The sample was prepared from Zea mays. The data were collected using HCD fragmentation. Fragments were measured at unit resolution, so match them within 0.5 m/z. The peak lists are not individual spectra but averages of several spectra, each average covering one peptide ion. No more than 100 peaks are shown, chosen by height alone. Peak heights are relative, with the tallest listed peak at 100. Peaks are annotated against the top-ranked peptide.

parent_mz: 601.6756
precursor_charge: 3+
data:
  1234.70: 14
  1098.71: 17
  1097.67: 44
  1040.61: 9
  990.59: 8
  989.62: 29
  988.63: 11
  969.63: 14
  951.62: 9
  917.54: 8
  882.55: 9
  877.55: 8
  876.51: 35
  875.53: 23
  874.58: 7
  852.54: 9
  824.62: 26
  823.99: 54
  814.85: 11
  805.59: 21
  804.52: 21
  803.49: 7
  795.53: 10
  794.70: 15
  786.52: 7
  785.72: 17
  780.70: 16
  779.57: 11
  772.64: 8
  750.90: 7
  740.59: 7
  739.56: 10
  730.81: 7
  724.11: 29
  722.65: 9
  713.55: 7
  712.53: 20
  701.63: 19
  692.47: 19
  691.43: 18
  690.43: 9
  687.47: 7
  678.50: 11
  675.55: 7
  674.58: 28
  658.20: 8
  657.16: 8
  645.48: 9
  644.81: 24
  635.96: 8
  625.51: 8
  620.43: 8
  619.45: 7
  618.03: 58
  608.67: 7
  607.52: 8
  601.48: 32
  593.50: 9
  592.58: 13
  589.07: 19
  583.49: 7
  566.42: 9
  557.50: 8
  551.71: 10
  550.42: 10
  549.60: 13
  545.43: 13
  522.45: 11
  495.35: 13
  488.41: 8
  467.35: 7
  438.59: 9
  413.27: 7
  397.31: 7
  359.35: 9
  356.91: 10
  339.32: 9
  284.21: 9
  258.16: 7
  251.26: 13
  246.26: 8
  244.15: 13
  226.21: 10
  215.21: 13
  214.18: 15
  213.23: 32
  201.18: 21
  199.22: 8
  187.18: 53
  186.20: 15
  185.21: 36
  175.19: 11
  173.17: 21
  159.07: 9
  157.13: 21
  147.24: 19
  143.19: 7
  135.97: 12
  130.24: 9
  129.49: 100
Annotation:
mz,ion
147.24,y1
157.13,b2
226.21,b3-H2O
244.15,b3
246.26,y2
339.32,b4-H2O
359.35,y3
413.27,y7++
488.41,y4
549.60,y11++
607.52,y5-H2O
618.03,y12++
625.51,y5
674.58,y13++
712.53,y6
713.55,y6 isotope
724.11,y14++
779.57,b16++
780.70,y15++
823.99,y16++
882.55,y8
969.63,y9
1040.61,y10
1097.67,y11
1098.71,y11 isotope
1234.70,y12
Proposed peptides:
1. GVSLVLHGASGLSHELVK | confident
Mods: none; Chemical formula: C80H135N23O24; Calculated monoisotopic mass: 1802.0050 Da; Explained intensity: 30%; Residues the ladder does not order: G1-V2